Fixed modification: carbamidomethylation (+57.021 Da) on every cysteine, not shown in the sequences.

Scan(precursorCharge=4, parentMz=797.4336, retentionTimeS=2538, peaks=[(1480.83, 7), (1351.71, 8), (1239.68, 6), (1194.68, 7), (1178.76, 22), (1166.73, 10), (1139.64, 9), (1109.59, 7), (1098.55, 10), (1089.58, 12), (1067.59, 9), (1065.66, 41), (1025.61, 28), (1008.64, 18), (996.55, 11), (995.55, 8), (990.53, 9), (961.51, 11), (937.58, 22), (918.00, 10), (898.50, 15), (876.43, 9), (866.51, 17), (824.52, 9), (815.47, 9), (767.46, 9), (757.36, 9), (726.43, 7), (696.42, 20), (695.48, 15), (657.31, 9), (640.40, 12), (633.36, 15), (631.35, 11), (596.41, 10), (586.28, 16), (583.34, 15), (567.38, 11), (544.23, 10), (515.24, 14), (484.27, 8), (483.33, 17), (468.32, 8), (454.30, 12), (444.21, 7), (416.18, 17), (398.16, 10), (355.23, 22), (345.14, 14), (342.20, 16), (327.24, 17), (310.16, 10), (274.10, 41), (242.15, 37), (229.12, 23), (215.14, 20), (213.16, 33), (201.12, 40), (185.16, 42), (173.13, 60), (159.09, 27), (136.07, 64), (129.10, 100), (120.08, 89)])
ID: unassigned
Measured neutral mass: 3185.705 Da

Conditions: The sample material stems from Homo sapiens. The peptides come from proteins digested with trypsin. The fragmentation method was HCD.